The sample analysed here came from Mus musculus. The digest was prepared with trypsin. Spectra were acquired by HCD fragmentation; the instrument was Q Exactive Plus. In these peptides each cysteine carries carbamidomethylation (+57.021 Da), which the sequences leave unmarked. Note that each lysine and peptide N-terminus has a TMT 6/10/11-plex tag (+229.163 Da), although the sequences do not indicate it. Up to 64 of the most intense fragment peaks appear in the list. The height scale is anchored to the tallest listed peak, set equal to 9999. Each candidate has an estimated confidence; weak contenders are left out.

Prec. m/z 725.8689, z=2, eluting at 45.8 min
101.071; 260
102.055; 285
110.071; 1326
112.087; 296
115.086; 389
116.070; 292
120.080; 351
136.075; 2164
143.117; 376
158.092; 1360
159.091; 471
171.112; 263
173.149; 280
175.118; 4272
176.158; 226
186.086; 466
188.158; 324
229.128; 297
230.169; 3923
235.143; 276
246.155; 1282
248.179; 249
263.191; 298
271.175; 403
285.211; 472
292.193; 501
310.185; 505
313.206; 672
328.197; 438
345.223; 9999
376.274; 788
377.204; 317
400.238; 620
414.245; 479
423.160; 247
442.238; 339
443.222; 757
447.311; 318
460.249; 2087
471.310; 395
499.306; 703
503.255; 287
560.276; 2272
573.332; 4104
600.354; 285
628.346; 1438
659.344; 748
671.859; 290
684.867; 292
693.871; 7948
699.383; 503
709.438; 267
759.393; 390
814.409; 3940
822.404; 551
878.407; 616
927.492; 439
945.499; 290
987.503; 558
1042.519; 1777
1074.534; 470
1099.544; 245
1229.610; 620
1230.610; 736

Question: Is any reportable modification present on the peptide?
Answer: Yes. To be listed: oxidation on M1 and deamidation on N8.

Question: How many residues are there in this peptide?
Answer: Its length is 11 residues.

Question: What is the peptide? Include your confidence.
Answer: {"M[+15.9949]SVEADIN[+0.9840]GLR": 0.99}

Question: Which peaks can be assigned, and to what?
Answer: {"102.055": "E immonium", "112.087": "R-NH3 immonium", "158.092": "y1-NH3", "175.118": "y1", "230.169": "cleaved tag", "271.175": "y2-NH3", "328.197": "y3-NH3", "345.223": "y3", "377.204": "b1", "400.238": "b2-CH4SO", "442.238": "y4-H2O", "443.222": "y4-NH3", "460.249": "y4", "499.306": "b3-CH4SO", "573.332": "y5", "628.346": "b4-CH4SO", "693.871": "precursor-CH4SO++", "699.383": "b5-CH4SO", "759.393": "y7", "814.409": "b6-CH4SO", "878.407": "b6", "927.492": "b7-CH4SO", "987.503": "y9", "1042.519": "b8-CH4SO", "1074.534": "y10", "1099.544": "b9-CH4SO"}

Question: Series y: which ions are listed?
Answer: y1, y3, y4, y5, y7, y9 and y10.

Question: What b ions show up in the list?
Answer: b1 and b6.